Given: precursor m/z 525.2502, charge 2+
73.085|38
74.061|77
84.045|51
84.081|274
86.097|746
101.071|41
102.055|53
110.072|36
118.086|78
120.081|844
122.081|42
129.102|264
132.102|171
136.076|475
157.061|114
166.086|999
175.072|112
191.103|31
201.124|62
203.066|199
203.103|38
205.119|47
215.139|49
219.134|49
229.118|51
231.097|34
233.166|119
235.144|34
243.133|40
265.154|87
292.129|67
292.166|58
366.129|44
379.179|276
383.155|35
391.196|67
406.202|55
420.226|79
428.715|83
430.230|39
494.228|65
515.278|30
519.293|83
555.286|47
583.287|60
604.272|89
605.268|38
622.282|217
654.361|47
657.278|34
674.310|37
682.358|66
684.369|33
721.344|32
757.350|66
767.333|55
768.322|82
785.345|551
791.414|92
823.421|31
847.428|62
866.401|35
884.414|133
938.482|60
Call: SDYKQYVF (confidence 0.99)
PTMs: none
Formula: C50H68N10O15
Mass error: -0.7 ppm
Matched intensity: 61%
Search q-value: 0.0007
Organism: Homo sapiens
Observed mass: 1048.486 Da
Residues whose order the peaks leave open: S1-D2
Assigned peaks: immonium Q-NH3 at 84.045; immonium K-NH3 at 84.081; immonium Q at 101.071; immonium F at 120.081; immonium Y at 136.076; y1 at 166.086; a2 at 175.072; b2 at 203.066; y2 at 265.154; int(QY) at 292.129; int(YK) at 292.166; b3 at 366.129; int(QYV) at 391.196; int(YKQ) at 420.226; b4 at 494.228; int(KQYV) at 519.293; int(YKQY) at 583.287; b5-H2O at 604.272; b5 at 622.282; y5 at 684.369; a6 at 757.350; b6-H2O at 767.333; b6-NH3 at 768.322; b6 at 785.345; y6 at 847.428; b7-H2O at 866.401; b7 at 884.414

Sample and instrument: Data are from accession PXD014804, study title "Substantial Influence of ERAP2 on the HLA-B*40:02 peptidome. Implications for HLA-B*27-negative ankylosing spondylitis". The sample originates from Homo sapiens. Recorded for this sample: strain: HMy2.C1R transfected with HLA-B*40:02; material: B lymphoblastoid cells; extract: HLA class I-bound peptides (W6/32 immunoaffinity, acid elution). The analysis was done without digesting the sample with a protease. Instrument and fragmentation method: Q Exactive, HCD.